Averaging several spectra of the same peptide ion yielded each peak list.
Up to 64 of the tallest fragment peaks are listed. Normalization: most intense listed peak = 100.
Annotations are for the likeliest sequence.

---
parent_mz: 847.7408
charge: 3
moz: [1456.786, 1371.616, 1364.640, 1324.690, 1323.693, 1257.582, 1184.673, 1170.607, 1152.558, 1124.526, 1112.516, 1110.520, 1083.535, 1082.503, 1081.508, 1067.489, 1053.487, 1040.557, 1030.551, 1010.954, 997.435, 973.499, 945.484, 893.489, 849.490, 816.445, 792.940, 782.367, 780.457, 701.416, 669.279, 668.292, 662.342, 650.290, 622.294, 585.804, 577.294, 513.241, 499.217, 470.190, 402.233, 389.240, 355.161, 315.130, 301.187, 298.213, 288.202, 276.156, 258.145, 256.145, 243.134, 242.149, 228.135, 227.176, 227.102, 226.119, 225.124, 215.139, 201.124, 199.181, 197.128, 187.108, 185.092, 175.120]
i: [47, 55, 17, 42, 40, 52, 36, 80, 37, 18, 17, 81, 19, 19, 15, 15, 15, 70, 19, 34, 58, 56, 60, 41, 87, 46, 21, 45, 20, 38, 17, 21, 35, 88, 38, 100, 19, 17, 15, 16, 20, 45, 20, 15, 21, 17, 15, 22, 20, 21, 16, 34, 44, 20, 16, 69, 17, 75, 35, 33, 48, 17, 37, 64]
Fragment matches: 276.156 -> y2 +EK | 389.240 -> y3 +L | 701.416 -> y6 +AQI | 816.445 -> y7 +D | 945.484 -> y8 +E | 1170.607 -> y10 +PQ | 585.804 -> y10^2 | 185.092 -> b2 +SP | 513.241 -> b5 +VND | 650.290 -> b6 +H | 997.435 -> b9 +PFC | 499.217 -> b9^2 | 1110.520 -> b10 +L | 1257.582 -> b11 +F | 1371.616 -> b12 +N | 258.145 -> y2-18 | 577.294 -> y10-17^2 | 1124.526 -> b20-18^2 | 622.294 -> a6 | 1082.503 -> a10 | 315.130 -> internal DAQ | 355.161 -> internal PQE | 470.190 -> internal PQED | 669.279 -> internal PQEDAQ
Candidate: SPVNDHPFCLFNPQEDAQILEK (prob. 99%)
Mods: none
Elemental formula: C113H169N29O36S
Monoisotopic mass: 2540.2006 Da
Matched intensity: 42%
Species: Escherichia coli

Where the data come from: The material is from Escherichia coli. The data were collected using HCD fragmentation.